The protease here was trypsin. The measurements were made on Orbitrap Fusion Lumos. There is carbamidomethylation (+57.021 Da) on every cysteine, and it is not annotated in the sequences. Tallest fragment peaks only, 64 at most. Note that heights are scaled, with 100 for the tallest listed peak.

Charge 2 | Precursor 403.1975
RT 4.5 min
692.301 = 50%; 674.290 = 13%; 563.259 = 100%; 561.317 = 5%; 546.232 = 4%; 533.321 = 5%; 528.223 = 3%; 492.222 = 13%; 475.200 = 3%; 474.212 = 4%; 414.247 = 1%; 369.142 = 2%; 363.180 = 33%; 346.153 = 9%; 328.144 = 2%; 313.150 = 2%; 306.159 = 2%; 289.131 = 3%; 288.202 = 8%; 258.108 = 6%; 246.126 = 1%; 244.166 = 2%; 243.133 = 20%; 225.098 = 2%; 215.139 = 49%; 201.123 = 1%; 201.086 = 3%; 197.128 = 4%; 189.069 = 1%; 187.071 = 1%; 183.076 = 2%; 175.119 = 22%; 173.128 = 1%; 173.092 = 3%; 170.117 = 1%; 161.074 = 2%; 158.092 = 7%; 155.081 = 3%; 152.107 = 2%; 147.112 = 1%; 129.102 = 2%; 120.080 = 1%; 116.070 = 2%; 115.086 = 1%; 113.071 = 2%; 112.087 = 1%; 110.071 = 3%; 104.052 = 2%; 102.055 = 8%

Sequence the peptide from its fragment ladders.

The neutral mass calculated from the precursor m/z 403.1975 and charge 2+ is 804.380 Da.

Stepping through the y ions from the C-terminus, beginning from water plus a proton (19.018):
y1 175.119: +156.101 = R
y2 306.159: +131.040 = M
y3 363.180: +57.021 = G
y4 492.222: +129.042 = E
y5 563.259: +71.037 = A
y6 692.301: +129.042 = E
Last y ion to MH+: 113.09 = L/I

Answer: the peptide is LEAEGMR, with calculated mass 804.380 Da. The masses do not tell L from I, so that choice is not read from the ladders.

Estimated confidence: 99%
Annotated peaks:
102.06	Imm-E
104.05	Imm-M
112.09	Imm-R-NH3
158.09	y1-NH3
161.07	internal-GM-CO
173.09	internal-EA-CO
175.12	y1
183.08	internal-EA-H2O
187.07	internal-EG
189.07	internal-GM
201.09	internal-EA
215.14	a2
243.13	b2
258.11	internal-AEG
289.13	y2-NH3
306.16	y2
346.15	y3-NH3
363.18	y3
474.21	y4-H2O
475.20	y4-NH3
492.22	y4
546.23	y5-NH3
563.26	y5
674.29	y6-H2O
692.30	y6